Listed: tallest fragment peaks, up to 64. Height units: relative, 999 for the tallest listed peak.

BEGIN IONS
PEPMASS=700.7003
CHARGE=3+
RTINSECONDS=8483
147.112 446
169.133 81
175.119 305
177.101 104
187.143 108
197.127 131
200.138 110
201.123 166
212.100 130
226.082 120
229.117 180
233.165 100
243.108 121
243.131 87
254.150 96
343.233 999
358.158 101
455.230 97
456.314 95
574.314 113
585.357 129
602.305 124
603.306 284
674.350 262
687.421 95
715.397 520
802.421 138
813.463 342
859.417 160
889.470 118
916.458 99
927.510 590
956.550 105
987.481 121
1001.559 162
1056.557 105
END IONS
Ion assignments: y1+ +K at 147.112 | y3+ +PV at 343.233 | y4+ +L at 456.314 | y5+ +E at 585.357 | y7+ +ID at 813.463 | y8+ +N at 927.510 | y9+ +E at 1056.557 | b5+ at 602.305 | b6+ +L at 715.397 | b7+ +S at 802.421 | b8+ +N at 916.458 | a2+ at 177.101 | a5+ at 574.314 | int PV-CO at 169.133 | int PV at 197.127 | int LS at 201.123 | int ID at 229.117 | int NQ at 243.108 | int EL at 243.131 | int IDE at 358.158
Sequence: GFLHFLSNQENIDELPVK
Reliability: confident, 99%
Alternatives: none close
Molecular formula: C96H146N24O29; Mass error: +4.9 ppm; Explained intensity: 66%; Bonds covered: 11 of 17; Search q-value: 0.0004; Taxon: Saccharomyces cerevisiae; Precursor neutral mass: 2099.079 Da

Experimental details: The analysed material came from Saccharomyces cerevisiae. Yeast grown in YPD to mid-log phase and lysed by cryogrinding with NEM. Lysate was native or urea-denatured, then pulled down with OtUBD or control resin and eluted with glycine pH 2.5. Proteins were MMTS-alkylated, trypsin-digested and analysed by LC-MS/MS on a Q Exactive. Sample conditions: material: whole cell lysate, affinity pulldown eluate; medium: YPD; time: mid-exponential phase. The peptides result from digestion with trypsin. The data come from Q Exactive.